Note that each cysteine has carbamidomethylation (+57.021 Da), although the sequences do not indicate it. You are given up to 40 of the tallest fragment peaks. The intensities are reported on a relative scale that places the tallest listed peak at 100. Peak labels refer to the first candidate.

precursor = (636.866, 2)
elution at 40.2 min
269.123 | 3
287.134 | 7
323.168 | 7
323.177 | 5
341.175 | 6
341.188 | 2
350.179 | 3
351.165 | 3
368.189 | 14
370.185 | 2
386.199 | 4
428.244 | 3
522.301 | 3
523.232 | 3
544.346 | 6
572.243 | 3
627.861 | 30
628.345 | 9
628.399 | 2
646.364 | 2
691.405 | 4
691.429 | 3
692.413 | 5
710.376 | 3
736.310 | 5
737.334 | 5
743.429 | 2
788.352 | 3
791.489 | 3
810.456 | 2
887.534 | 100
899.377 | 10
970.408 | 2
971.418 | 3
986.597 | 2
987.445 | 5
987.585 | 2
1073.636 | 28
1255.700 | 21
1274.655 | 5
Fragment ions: 887.534: y_8 | 627.861: p-H2O²⁺ | 1073.636: y_10 | 368.189: b_4-H2O | 628.345: p-NH3²⁺ | 287.134: b_3 | 544.346: y_5 | 691.405: y_6 | 386.199: b_4 | 269.123: b_3-H2O | 428.244: y_4-NH3 | 810.456: b_8-H2O | 986.597: y_9
Sequence: QASVPVFVQGLK 0.90
Elemental formula: C59H97N15O16
Cleavages seen: 5 of 11
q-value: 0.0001
Taxon: Caulobacter vibrioides
Observed mass: 1271.717 Da
Peptide ends: one end was not made by the enzyme

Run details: Species of origin: Caulobacter vibrioides NA1000. Sample conditions: strain: NA1000; medium: PYE. Cleaved with trypsin. Instrument of acquisition: timsTOF Pro.